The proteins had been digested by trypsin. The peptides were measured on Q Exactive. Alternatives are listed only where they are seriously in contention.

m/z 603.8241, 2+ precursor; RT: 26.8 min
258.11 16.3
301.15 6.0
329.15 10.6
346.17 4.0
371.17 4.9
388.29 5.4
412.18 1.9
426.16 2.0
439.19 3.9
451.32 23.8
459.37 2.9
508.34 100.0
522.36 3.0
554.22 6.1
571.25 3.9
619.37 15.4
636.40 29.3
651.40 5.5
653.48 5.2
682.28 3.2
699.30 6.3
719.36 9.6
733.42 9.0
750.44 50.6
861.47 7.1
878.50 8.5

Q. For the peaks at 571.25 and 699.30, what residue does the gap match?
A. The difference is 128.05, which corresponds to glutamine (Q), residue mass 128.06.

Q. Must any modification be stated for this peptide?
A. Yes; a TMTpro tag on K9.

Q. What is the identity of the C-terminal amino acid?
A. Lysine (K)

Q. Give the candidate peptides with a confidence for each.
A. AEGAQNQGK(tmtpro)
Chance of being right: 0.99

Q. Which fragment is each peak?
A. b3 258.11; a4 301.15; b4 329.15; int. QNQ 371.17; b5-H2O 439.19; y1 451.32; y2 508.34; b6-NH3 554.22; b6 571.25; y3-NH3 619.37; y3 636.40; b7-NH3 682.28; b7 699.30; y4-NH3 733.42; y4 750.44; y5-NH3 861.47; y5 878.50

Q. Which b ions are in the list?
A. b3, b4, b6 and b7.

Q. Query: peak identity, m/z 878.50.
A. At m/z 878.50: y5, corresponding to the last 5 residues (QNQGK), charge 1+.

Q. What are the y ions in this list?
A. y1, y2, y3, y4 and y5.

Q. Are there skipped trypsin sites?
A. No site was missed.